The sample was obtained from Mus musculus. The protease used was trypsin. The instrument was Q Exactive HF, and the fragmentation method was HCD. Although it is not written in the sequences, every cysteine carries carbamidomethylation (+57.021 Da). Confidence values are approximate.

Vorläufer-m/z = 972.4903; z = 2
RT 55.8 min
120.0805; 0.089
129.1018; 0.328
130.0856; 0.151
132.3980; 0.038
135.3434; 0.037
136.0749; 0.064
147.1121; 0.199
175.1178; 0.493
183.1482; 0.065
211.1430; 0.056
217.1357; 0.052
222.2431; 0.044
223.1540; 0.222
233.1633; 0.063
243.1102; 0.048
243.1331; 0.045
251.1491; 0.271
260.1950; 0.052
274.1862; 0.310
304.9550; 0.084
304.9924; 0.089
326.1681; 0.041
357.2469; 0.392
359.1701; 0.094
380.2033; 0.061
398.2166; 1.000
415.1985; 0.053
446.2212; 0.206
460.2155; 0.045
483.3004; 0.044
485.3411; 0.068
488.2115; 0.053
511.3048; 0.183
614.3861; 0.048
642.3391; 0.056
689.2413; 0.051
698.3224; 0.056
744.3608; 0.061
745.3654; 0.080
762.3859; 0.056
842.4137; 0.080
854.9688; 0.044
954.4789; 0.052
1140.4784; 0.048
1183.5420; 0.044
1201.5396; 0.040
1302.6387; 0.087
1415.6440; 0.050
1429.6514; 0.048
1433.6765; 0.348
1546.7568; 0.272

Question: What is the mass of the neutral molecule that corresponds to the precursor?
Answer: 1942.966 Da, i.e. (m/z − 1.00728) × 2.

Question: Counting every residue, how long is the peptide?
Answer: Its length is 16 residues.

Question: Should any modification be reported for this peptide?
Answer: Modifications to report: none.

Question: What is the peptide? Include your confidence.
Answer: FLHIMEDDSIEEKPLK
How sure: almost certain

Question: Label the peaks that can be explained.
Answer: 147.1121: y_1, 260.1950: y_2, 357.2469: y_3, 485.3411: y_4, 614.3861: y_5, 1302.6387: y_11, 1433.6765: y_12, 1546.7568: y_13, 842.4137: y_14^2, 398.2166: b_3, 511.3048: b_4, 642.3391: b_5, 1201.5396: b_10, 129.1018: y_1-H2O, 130.0856: y_1-NH3, 380.2033: b_3-H2O, 1183.5420: b_10-H2O, 233.1633: a_2, 183.1482: int PL-CO, 211.1430: int PL, 223.1540: int LH-CO, 243.1331: int IE, 251.1491: int LH, 120.0805: Imm-F